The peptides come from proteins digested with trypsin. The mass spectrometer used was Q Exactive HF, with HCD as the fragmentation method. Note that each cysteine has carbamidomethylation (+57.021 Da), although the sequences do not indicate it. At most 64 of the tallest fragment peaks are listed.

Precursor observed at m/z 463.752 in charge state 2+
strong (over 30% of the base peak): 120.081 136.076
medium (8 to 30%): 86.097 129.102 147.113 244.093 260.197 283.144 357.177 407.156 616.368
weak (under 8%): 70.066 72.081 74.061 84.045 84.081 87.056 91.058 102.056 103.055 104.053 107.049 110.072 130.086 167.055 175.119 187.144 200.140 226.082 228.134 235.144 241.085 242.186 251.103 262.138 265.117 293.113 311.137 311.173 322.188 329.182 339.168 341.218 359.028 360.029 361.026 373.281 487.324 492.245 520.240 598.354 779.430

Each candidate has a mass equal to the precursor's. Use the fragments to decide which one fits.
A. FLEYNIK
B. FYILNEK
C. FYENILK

Choice C, FYENILK. A count of matched b and y ions gives 3 for A, 4 for B and 7 for C.

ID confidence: very high
Peaks accounted for:
147.113,y1
260.197,y2
373.281,y3
487.324,y4
616.368,y5
779.430,y6
311.137,b2
129.102,y1-H2O
130.086,y1-NH3
242.186,y2-H2O
598.354,y5-H2O
283.144,a2
200.140,internal NI-CO
226.082,internal EN-H2O
228.134,internal NI
244.093,internal EN
265.117,internal YE-CO
293.113,internal YE
339.168,internal ENI-H2O
341.218,internal NIL
357.177,internal ENI
407.156,internal YEN
520.240,internal YENI
84.045,E-H2O immonium
84.081,K-NH3 immonium
86.097,L/I immonium
87.056,N immonium
102.056,E immonium
120.081,F immonium
136.076,Y immonium